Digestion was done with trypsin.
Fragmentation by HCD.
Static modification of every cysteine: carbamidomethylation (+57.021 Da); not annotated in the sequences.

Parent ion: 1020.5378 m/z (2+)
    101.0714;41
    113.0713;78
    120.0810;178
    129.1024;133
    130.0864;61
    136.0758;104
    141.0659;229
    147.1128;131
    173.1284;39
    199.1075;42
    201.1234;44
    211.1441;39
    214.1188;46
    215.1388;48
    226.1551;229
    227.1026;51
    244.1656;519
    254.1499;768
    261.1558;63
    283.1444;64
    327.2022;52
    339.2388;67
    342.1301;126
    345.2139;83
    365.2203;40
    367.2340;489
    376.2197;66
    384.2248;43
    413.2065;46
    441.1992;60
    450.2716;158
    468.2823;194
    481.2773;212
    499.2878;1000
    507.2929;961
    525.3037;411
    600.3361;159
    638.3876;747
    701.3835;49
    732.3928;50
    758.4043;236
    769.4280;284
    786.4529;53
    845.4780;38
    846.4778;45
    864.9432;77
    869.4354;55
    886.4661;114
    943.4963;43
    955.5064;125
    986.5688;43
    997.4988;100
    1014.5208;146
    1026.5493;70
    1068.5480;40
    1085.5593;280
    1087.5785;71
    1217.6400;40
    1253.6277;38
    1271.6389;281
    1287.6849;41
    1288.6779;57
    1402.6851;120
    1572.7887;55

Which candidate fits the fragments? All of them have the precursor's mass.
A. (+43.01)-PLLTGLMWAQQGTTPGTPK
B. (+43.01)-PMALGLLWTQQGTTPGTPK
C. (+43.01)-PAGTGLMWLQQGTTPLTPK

Answer: A

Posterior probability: 0.99
Peak identities: 499.2878 y(5), 507.2929 b(5)-H2O, 254.1499 b(2), 638.3876 b(6), 244.1656 y(2), 367.2340 b(3), 525.3037 b(5), 769.4280 b(7), 1271.6389 y(12), 1085.5593 y(11), 758.4043 y(8), 141.0659 b(1), 226.1551 a(2), 481.2773 y(5)-H2O, 468.2823 b(4), 600.3361 y(6), 450.2716 b(4)-H2O, 1014.5208 y(10), 129.1024 y(1)-H2O, 147.1128 y(1), 955.5064 b(8), 1402.6851 y(13), 886.4661 y(9), 997.4988 y(10)-NH3, 345.2139 y(3), 113.0713 a(1), 1026.5493 b(9), 339.2388 a(3), 130.0864 y(1)-NH3, 869.4354 y(9)-NH3, 1572.7887 y(15), 327.2022 y(3)-H2O, 701.3835 y(7), 215.1388 int. LT, 384.2248 y(4)-H2O, 199.1075 int. TP, 101.0714 imm. Q, 1253.6277 y(12)-H2O